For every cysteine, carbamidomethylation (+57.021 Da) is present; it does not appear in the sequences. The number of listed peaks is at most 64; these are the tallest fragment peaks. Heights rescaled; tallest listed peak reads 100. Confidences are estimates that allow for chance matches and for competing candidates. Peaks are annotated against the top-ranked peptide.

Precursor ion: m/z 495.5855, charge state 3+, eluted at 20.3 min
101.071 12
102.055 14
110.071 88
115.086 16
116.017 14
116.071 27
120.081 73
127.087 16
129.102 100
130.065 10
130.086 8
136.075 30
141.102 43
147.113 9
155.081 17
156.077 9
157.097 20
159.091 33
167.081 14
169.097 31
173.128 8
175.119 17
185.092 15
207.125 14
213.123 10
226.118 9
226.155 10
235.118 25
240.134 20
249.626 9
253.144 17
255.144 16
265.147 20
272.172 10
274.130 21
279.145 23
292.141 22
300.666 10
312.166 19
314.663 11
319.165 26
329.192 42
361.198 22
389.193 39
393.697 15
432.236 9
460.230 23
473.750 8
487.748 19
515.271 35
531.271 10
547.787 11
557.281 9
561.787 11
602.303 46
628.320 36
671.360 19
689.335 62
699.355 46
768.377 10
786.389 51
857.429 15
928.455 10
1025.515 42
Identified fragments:
m/z 110.071: immonium H
m/z 689.335: y6
m/z 786.389: y7
m/z 699.355: b8
m/z 602.303: y5
m/z 141.102: a2
m/z 329.192: y3
m/z 1025.515: y10
m/z 389.193: internal PGPH
m/z 628.320: b7
m/z 515.271: y4
m/z 159.091: immonium W
m/z 169.097: b2
m/z 235.118: internal PH
m/z 460.230: b5
m/z 279.145: b6^2
m/z 292.141: internal GPH
m/z 157.097: internal PS-CO
m/z 240.134: internal PAA
m/z 671.360: a8
m/z 312.166: y3-NH3
m/z 175.119: y1
m/z 155.081: internal PG
m/z 255.144: y2-NH3
m/z 127.087: internal PG-CO
m/z 857.429: y8
m/z 185.092: internal PS
m/z 393.697: y7^2
m/z 167.081: internal PS-H2O
m/z 207.125: internal PH-CO
m/z 314.663: b7^2
m/z 928.455: y9
m/z 272.172: y2
m/z 768.377: y7-H2O
m/z 226.118: b3
m/z 557.281: b6
m/z 249.626: y4-NH3^2
m/z 432.236: a5
Sequence: APGPHPAAPSSWGPR
Estimated probability: 99%
Modified residues: none; Monoisotopic mass: 1483.7320 Da; Mass error: +1.8 ppm; Intensity explained: 65%; Cleavages seen: 12 of 14; Species: Homo sapiens; Measured neutral mass: 1483.735 Da; Order not shown by the fragments: A1-P2, P4-H5

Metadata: The sample originates from Homo sapiens. The sample: strain: EBV-transformed B-lymphoblastoid cell line; material: cells; medium: RPMI with 10% fetal calf serum; extract: HLA-DQ bound peptides, anti-DQ affinity purification and acid elution; method: nano-LC C18, Q Exactive data-dependent acquisition, positive mode. Fragmentation type: HCD.